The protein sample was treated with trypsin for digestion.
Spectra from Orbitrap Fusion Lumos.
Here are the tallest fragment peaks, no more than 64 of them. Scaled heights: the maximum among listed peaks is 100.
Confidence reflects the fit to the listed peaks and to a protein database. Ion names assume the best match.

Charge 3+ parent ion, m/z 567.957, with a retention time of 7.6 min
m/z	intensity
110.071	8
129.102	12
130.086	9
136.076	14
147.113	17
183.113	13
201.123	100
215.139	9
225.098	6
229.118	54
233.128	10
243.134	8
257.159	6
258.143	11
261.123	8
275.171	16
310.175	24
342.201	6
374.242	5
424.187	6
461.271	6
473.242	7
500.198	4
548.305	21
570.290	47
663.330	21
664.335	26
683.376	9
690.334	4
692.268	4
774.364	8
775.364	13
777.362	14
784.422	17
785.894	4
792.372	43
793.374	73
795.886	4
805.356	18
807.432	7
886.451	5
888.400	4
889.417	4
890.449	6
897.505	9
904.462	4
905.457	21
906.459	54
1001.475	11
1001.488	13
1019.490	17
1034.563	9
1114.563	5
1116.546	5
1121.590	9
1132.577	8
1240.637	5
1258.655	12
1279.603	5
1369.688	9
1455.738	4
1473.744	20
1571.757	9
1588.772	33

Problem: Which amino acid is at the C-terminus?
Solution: Lysine, i.e. K.

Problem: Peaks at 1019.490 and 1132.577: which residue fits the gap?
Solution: Gap of 113.087 observed, consistent with residue mass 113.084 for leucine or isoleucine (L/I).

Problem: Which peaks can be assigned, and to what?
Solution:
* 147.11 = y1 +K
* 310.18 = y2 +Y
* 473.24 = y3 +Y
* 570.29 = y4 +P
* 683.38 = y5 +L
* 784.42 = y6 +T
* 897.51 = y7 +L
* 1034.56 = y8 +H
* 1121.59 = y9 +S
* 1258.66 = y10 +H
* 1473.74 = y12 +SQ
* 1588.77 = y13 +D
* 229.12 = b2 +LD
* 805.36 = b7
* 1019.49 = b9 +LT
* 1132.58 = b10 +L
* 129.10 = y1-H2O
* 130.09 = y1-NH3
* 1240.64 = y10-H2O
* 1369.69 = y11-NH3
* 1455.74 = y12-H2O
* 1571.76 = y13-NH3
* 1001.48 = b9-H2O
* 1114.56 = b10-H2O
* 201.12 = a2
* 777.36 = a7
* 215.14 = LT internal
* 225.10 = HS internal
* 233.13 = PY-CO internal
* 261.12 = PY internal
* 424.19 = PYY internal
* 110.07 = Imm-H
* 136.08 = Imm-Y

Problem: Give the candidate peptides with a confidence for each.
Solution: LDSQHSHLTLPYYK [confident]

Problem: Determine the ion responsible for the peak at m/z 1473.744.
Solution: The peak at m/z 1473.744 is assigned to y12, which represents the last 12 residues (SQHSHLTLPYYK), charge 1+.